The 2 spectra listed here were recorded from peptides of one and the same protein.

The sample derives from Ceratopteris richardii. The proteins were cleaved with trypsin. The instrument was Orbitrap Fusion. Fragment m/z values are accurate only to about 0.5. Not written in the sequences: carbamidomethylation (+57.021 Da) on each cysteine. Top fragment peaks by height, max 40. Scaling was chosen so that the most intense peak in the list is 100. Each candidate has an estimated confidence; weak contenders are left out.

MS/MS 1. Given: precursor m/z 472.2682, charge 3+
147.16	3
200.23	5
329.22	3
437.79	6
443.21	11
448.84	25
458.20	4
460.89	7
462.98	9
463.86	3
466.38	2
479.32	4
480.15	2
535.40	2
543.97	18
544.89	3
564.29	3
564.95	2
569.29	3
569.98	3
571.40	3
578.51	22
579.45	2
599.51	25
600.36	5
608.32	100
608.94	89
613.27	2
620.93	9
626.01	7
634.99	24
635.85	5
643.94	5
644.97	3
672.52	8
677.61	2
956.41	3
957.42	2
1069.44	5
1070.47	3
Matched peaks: 147.16 [y1], 571.40 [y5], 479.32 [y8^2+], 543.97 [y9^2+], 608.32 [y10^2+], 672.52 [y11^2+], 448.84 [y11^3+], 200.23 [b2], 329.22 [b3], 458.20 [b4], 578.51 [b10^2+], 634.99 [b11^2+], 599.51 [y10-18^2+], 466.38 [parent-18^3+]
Top candidate: AKEETERPTLIK (99%)

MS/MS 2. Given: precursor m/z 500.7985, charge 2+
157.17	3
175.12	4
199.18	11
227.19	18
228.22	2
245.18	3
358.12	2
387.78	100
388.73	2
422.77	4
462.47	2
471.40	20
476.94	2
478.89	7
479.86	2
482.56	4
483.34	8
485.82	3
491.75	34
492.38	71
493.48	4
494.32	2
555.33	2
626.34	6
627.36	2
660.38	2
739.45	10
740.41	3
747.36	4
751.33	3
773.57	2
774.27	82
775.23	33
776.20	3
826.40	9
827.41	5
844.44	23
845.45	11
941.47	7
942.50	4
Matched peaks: 175.12 [y1], 660.38 [y6], 747.36 [y7], 844.44 [y8], 422.77 [y8^2+], 555.33 [b5], 626.34 [b6], 739.45 [b7], 826.40 [b8], 157.17 [y1-18], 245.18 [y2-17], 358.12 [y3-17], 491.75 [parent-18^2+], 627.36 [b6 isotope], 740.41 [b7 isotope], 845.45 [y8 isotope]
Top candidate: RPSTLALSR (99%)

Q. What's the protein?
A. transketolase (KP509_07G039000, A0A8T2UDM8).

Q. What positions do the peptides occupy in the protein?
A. AKEETERPTLIK (314-325), RPSTLALSR (594-602).

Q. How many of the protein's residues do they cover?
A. A total of 21 of 745 residues (3%).